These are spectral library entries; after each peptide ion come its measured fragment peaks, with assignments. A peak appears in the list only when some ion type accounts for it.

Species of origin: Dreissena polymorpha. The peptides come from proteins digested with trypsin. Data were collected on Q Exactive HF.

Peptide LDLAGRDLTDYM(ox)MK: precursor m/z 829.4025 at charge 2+
129.102=54 "y1-H2O"
130.086=21 "y1-NH3"
136.076=36 "imm(Y)"
147.113=38 "y1"
201.123=9 "a2"
229.118=15 "b2"
260.143=9 "y2-H2O"
278.154=40 "y2"
300.156=3 "internal DLA"
342.202=11 "b3"
361.192=14 "y3-CH4SO"
425.188=11 "y3"
524.253=24 "y4-CH4SO"
535.775=4 "b10²⁺"
588.253=18 "y4"
626.354=3 "b6"
683.346=27 "y12-CH4SO²⁺"
715.351=13 "y12²⁺"
741.382=12 "b7"
797.402=94 "precursor-CH4SO²⁺"
955.515=3 "b9"
1052.533=7 "b10-H2O"
1070.548=100 "b10"
1233.609=26 "b11"
1245.573=3 "y10"
1316.650=19 "b12-CH4SO"
1380.645=11 "b12"
Chance of being right: 0.98

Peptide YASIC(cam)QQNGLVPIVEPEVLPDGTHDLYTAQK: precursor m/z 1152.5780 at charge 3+
285.154=5 "internal NGL"
289.095=10 "internal C(cam)Q"
304.129=11 "b3-H2O"
310.212=21 "internal LVP"
322.139=7 "b3"
326.171=32 "internal VEP"
346.209=5 "y3"
411.160=6 "internal DGTH"
417.154=7 "internal C(cam)QQ"
439.255=41 "internal PIVE"
447.256=9 "y4"
610.314=6 "y5"
665.350=8 "internal PIVEPE"
673.323=18 "y12²⁺"
838.434=9 "y7"
892.450=13 "y16²⁺"
948.442=7 "y17-NH3²⁺"
975.489=10 "y8"
1005.412=6 "b9-NH3"
1022.434=6 "b9"
1111.559=7 "y20²⁺"
1133.558=25 "y10"
1135.522=11 "b10"
1216.574=8 "b11-H2O"
1217.555=12 "b11-NH3"
1234.584=17 "b11"
1248.587=5 "y11"
1327.628=10 "y12-H2O"
1345.638=100 "y12"
1458.732=23 "y13"
1557.781=7 "y14"
1766.883=6 "y16-NH3"
1783.892=38 "y16"
1895.927=5 "y17-NH3"
2012.009=5 "y18"
2222.114=8 "y20"
Chance of being right: 0.99